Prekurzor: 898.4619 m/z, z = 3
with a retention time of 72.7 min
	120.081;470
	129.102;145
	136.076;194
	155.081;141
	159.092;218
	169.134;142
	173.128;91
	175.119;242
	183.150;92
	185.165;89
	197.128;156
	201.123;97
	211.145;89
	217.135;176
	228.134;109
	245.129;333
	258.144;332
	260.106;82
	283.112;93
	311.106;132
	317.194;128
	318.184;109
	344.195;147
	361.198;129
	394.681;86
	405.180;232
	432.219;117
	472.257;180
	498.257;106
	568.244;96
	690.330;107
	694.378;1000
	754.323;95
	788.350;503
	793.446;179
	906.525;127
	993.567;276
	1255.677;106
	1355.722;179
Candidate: SGLM(ox)YWPFVQLTNFSLVPVHWR [99%]
Formula: C130H185N31O30S; Error: +0.5 ppm; Share of listed intensity explained: 76%; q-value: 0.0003; Precursor neutral mass: 2692.364 Da
Fragment assignments:
	120.081;470 "imm(F)"
	129.102;145 "?"
	136.076;194 "imm(Y)"
	155.081;141 "?"
	159.092;218 "imm(W)"
	169.134;142 "internal-VP-CO"
	173.128;91 "internal-SL-CO"
	175.119;242 "y1"
	183.150;92 "?"
	185.165;89 "?"
	197.128;156 "internal-VP"
	201.123;97 "internal-SL"
	211.145;89 "?"
	217.135;176 "internal-PF-CO"
	228.134;109 "internal-VQ"
	245.129;333 "internal-PF"
	258.144;332 "b3"
	260.106;82 "?"
	283.112;93 "internal-M(ox)Y-CO"
	311.106;132 "internal-M(ox)Y"
	317.194;128 "?"
	318.184;109 "?"
	344.195;147 "internal-PFV"
	361.198;129 "y2"
	394.681;86 "?"
	405.180;232 "b4"
	432.219;117 "?"
	472.257;180 "internal-PFVQ"
	498.257;106 "y3"
	568.244;96 "b5"
	690.330;107 "?"
	694.378;1000 "y5"
	754.323;95 "b6"
	788.350;503 "?"
	793.446;179 "y6"
	906.525;127 "y7"
	993.567;276 "y8"
	1255.677;106 "?"
	1355.722;179 "y11"

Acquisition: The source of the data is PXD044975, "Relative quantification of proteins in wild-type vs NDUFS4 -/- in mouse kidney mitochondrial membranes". The sample comes from Mus musculus. Sample conditions: material: kidney mitochondrial membranes; genotype: wild type; health: healthy; time: age 4-5 weeks. Proteins were subjected to digestion with trypsin. Fragmentation: HCD; instrument: Q Exactive HF.